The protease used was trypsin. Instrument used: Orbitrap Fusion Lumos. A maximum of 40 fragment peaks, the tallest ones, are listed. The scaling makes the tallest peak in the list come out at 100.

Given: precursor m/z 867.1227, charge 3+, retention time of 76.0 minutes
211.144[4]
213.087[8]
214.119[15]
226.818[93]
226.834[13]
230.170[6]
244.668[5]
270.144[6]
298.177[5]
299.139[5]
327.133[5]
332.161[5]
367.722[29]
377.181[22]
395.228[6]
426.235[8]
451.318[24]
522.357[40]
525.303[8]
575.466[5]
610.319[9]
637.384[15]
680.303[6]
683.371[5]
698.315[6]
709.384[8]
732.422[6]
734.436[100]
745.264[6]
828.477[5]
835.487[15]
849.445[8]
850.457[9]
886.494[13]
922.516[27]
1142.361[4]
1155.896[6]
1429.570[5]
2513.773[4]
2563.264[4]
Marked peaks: [(451.318, "y1 +K[+304.2071]"), (522.357, "y2 +A"), (637.384, "y3 +D"), (734.436, "y4 +P"), (367.722, "y4(2+)"), (835.487, "y5 +T"), (922.516, "y6 +S"), (214.119, "b2 +VN"), (377.181, "b3 +Y"), (698.315, "b6 +YGT"), (680.303, "b6-18"), (211.144, "internal PL"), (213.087, "internal PD"), (298.177, "internal SPL"), (299.139, "internal YY-28"), (327.133, "internal YY"), (395.228, "internal PSPL"), (426.235, "internal PLSQ"), (525.303, "internal PLSQV"), (610.319, "internal PSPLSQ")]
Peptide candidates:
  VNYYGTPSPLSQVASISTPDAK[+304.2071] (prob. 0.90)
Modified residues: a TMTpro tag on K22
Error: -1.5 ppm
Matched intensity: 62%
Backbone bonds with an ion: 9 of 21
From protein: Ribosome-recycling factor (frr, P61302)
Taxon: Bdellovibrio bacteriovorus